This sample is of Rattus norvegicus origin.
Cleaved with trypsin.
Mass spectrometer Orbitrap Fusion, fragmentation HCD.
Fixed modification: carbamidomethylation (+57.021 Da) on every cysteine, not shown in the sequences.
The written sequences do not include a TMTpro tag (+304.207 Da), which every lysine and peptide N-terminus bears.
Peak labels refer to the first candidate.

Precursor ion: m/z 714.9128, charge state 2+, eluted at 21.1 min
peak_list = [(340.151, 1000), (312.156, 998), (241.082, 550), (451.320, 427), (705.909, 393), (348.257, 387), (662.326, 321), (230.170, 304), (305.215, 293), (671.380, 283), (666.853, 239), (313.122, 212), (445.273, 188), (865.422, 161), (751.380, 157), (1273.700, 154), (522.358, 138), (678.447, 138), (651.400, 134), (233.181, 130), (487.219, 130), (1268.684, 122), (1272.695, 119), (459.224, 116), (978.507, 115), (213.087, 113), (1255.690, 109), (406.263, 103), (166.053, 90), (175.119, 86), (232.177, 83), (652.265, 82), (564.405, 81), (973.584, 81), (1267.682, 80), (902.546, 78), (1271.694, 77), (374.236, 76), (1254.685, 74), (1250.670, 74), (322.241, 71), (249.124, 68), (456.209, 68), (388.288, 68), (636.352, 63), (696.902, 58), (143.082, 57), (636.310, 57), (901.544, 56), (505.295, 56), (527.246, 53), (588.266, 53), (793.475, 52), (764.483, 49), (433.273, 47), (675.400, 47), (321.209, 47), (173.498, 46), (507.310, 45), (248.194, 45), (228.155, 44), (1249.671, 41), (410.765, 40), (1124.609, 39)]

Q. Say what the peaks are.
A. 305.215 (intact tag); 406.263 (b1); 451.320 (y1); 507.310 (b2); 564.405 (y2); 636.352 (b3); 678.447 (y3); 705.909 (parent-18^2+); 751.380 (b4); 793.475 (y4); 865.422 (b5); 978.507 (b6)

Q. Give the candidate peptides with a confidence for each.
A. TTEDNIK, very high

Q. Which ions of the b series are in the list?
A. b1, b2, b3, b4, b5 and b6.

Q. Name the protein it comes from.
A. Hsc70-interacting protein (St13, P50503), residues 63 to 69 (not unique: other genes encoding it, 1).

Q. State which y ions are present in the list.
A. y1, y2, y3 and y4.